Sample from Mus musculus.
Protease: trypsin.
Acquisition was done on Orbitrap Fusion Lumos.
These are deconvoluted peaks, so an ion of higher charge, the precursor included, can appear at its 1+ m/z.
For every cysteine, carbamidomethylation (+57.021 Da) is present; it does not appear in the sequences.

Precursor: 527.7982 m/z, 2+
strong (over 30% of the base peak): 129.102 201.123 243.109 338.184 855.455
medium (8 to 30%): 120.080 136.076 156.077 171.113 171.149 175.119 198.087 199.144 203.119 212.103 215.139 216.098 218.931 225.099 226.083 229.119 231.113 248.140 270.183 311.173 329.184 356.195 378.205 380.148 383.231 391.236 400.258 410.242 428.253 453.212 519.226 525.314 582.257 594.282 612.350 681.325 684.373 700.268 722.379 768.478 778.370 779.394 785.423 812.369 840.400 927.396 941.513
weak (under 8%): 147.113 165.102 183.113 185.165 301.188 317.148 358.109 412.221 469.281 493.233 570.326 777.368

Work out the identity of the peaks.
y1 at 156.077 | b2 at 171.113 | y2-H2O at 225.099 | y2 at 243.109 | b3 at 270.183 | internal NTI-H2O at 311.173 | internal TNT at 317.148 | internal NTI at 329.184 | y3-H2O at 338.184 | y3 at 356.195 | y4 at 469.281 | y5 at 570.326 | y6 at 684.373 | y7 at 785.423 | y9 at 941.513

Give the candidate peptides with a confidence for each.
LGVTNTIISH (high, 99%)

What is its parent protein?
28S rRNA (cytosine-C(5))-methyltransferase (Nop2, Q922K7), residues 417 to 426.

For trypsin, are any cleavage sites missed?
Missed sites: 0.